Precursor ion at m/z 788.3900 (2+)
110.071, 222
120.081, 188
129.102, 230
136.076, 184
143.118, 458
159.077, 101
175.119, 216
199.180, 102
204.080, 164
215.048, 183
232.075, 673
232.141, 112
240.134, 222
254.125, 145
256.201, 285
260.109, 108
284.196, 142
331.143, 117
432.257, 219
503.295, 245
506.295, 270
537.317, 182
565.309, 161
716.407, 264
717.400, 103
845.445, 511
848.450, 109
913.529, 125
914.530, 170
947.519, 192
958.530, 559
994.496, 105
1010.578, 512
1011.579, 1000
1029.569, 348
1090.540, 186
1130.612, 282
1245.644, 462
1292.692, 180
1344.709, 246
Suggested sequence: unknown

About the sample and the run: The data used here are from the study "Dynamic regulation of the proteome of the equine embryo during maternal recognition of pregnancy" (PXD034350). Source species: Equus caballus. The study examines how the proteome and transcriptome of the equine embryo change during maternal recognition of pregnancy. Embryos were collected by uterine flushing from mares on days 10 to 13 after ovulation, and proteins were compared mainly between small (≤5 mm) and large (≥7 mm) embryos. Embryo samples concentrated on 10K Amicon filters, short SDS-PAGE, in-gel reduction, alkylation, LysC and trypsin digestion; nano-LC on a 50 cm C18 EasySpray column coupled to a Q Exactive HF-X, data-dependent acquisition, MaxQuant analysis. Sample details: material: embryo (conceptus). Cleavage enzyme: trypsin. Ions fragmented via HCD.